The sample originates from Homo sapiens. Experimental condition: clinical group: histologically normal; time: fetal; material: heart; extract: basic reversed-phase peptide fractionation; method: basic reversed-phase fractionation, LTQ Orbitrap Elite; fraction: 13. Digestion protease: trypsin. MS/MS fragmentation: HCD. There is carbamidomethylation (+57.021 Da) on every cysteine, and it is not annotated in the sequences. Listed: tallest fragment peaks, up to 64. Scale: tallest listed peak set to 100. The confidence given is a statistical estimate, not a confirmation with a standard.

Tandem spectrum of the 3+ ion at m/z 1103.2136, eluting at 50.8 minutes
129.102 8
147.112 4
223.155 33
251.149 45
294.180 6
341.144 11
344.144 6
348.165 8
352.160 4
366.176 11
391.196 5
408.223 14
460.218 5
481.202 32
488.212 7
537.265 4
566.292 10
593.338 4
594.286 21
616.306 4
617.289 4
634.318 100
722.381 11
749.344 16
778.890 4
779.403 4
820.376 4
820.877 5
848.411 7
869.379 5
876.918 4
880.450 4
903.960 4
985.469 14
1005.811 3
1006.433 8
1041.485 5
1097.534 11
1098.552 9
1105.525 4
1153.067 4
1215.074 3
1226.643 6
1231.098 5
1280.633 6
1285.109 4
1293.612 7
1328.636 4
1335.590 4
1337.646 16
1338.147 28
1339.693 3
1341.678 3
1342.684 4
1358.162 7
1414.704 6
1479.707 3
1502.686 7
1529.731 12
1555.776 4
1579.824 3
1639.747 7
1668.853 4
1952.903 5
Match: HLDDLKGTFAQLSELHCDKLHVDPENFK with an M+1 precursor
Assignment confidence: weak
Not ruled out: HLDDLKGTFAQ(+0.98)LSELHCDKLHVDPENFK [very weak]
Observed mass: 3306.619 Da (M+1 peak)
Fragment ions for the leading candidate:
y1 147.112
y2 294.180
y3 408.223
y4 537.265
y5 634.318
y6 749.344
y7 848.411
y8 985.469
y10 1226.643
y11 1341.678
b2 251.149
b3 366.176
b4 481.202
b5 594.286
b6 722.381
b7 779.403
b8 880.450
b10 1098.552
b12 1339.693
b14 1555.776
b15 1668.853
y1-H2O 129.102
y3-NH3 391.196
y5-H2O 616.306
y5-NH3 617.289
b3-H2O 348.165
b20-NH3^2 1153.067
b23-NH3^2 1328.636
a2 223.155
a5 566.292
internal PEN 341.144
internal LDD 344.144
internal HVD 352.160
internal PENF 488.212
y11 M+1 1342.684